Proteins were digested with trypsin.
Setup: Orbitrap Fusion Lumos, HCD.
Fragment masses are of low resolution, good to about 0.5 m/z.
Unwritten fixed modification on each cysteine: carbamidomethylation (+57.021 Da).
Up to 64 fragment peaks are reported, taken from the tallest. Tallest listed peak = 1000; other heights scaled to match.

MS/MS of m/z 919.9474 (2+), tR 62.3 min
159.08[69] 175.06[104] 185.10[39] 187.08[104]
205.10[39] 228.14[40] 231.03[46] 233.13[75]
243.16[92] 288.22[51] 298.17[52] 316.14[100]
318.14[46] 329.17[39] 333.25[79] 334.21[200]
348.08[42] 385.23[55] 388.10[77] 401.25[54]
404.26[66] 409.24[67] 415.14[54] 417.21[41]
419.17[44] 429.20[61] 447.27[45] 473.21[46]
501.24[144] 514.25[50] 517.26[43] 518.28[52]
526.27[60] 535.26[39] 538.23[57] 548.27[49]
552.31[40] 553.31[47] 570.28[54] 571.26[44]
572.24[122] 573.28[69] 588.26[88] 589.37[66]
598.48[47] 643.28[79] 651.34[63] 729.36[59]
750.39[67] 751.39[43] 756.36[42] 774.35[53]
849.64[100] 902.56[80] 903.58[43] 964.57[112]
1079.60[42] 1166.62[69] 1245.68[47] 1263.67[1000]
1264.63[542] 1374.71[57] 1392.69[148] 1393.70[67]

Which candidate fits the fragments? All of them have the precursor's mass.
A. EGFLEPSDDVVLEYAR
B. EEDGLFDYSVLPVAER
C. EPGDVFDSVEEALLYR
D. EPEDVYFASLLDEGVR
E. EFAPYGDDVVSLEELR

(A)

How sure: 99%
Annotated peaks: a2 (159.08); y1 (175.06); b2 (187.08); y2-H2O (228.14); b3-H2O (316.14); b3 (334.21); y3 (409.24); a4 (419.17); b4-H2O (429.20); b4 (447.27); y4 (538.23); a5 (548.27); y5 (651.34); y6 (750.39); y7 (849.64); y8 (964.57); y9 (1079.60); y10 (1166.62); y11-H2O (1245.68); y11 (1263.67); y11 13C (1264.63); y12-H2O (1374.71); y12 (1392.69); y12 13C (1393.70)